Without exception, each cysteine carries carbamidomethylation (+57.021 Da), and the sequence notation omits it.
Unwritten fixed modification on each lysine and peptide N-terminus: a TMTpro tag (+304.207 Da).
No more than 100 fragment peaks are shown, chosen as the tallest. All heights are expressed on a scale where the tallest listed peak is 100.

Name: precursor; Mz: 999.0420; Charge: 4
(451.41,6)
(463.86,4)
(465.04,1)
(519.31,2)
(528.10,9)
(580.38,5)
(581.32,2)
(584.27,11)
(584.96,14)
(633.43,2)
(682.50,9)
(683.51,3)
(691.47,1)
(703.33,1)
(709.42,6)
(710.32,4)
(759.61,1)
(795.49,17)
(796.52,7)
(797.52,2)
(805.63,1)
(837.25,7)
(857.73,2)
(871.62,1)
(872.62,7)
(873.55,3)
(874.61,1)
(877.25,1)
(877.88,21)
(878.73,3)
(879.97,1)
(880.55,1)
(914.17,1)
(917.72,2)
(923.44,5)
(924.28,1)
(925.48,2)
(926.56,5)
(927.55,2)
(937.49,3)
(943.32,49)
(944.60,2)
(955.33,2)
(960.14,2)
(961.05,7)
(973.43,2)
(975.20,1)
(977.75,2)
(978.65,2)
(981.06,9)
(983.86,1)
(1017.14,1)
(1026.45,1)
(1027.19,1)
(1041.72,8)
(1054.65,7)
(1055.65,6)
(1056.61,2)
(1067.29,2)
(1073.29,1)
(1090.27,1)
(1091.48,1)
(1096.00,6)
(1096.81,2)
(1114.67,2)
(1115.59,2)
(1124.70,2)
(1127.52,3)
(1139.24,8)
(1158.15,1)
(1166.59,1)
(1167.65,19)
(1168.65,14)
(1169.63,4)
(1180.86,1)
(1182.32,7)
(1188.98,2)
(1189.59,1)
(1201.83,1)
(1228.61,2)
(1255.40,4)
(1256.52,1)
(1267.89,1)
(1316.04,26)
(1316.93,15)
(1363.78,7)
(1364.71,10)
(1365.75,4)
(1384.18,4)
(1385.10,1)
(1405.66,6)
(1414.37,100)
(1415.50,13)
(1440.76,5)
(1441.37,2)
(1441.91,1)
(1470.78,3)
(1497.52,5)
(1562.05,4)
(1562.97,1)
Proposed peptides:
1) VDYIMQLPVPMDAALNKEELLEYEEK | secure, 99%
Modified residues: only the fixed ones
Calculated monoisotopic mass: 3992.1348 Da
Share of listed intensity explained: 40%
Protein match: Ubiquitin carboxyl-terminal hydrolase 5 (Usp5, P56399)
Protein positions: 483-508
Organism: Mus musculus
Precursor neutral mass: 3992.139 Da
Residues the ladder does not order: V1-Y3, P8-V9, P10-L20, L21-E22
What each peak is: 451.41 [y1] | 528.10 [b6++] | 580.38 [y2] | 581.32 [y2 iso1] | 682.50 [b3] | 683.51 [b3 iso1] | 709.42 [y3] | 795.49 [b4] | 796.52 [b4 iso1] | 872.62 [y4] | 873.55 [y4 iso1] | 877.88 [y17+++] | 926.56 [b5] | 927.55 [b5 iso1] | 943.32 [y19+++] | 1054.65 [b6] | 1055.65 [b6 iso1] | 1114.67 [y6] | 1115.59 [y6 iso1] | 1167.65 [b7] | 1168.65 [b7 iso1] | 1316.04 [y17++] | 1363.78 [b9]

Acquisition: In terms of species, the sample is from Mus musculus. Sample details: material: retina; mixed conditions: nine mouse strains at 4, 12 and 18 months, both sexes, plus pooled carrier channel. Proteolysis was carried out with trypsin. Fragmentation was carried out by CID, with Orbitrap Eclipse as the instrument. Expect fragment mass errors of up to 0.5 m/z.